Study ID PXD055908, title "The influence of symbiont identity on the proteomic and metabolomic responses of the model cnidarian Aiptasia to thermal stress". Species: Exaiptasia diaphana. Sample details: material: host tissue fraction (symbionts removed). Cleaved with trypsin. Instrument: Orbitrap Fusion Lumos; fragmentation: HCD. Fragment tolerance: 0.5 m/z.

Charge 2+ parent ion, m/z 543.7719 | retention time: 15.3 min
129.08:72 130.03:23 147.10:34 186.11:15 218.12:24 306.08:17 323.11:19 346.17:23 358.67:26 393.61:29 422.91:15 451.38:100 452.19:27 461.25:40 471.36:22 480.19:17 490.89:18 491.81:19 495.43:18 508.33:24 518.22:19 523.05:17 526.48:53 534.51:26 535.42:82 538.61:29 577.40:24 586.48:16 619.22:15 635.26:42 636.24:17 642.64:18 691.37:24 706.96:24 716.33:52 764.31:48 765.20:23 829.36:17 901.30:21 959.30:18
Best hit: ANHEAFAGAAK (99%)
Mods: none | Chemical formula: C47H71N15O15 | Theoretical neutral mass: 1085.5254 Da | Error: +3.5 ppm | Explained intensity: 45% | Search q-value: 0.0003 | Source protein: Protein disulfide-isomerase (A0A913X8F3) | Organism: Exaiptasia diaphana | Measured neutral mass: 1085.529 Da
Assigned peaks: 451.38 is y9^2+, 129.08 is y1-H2O, 764.31 is y8, 635.26 is y7, 147.10 is y1, 452.19 is b4, 508.33 is y10^2+, 218.12 is y2, 765.20 is y8 M+1, 346.17 is y4, 901.30 is y9, 323.11 is b3, 523.05 is b5, 636.24 is y7 M+1, 306.08 is b3-NH3, 186.11 is b2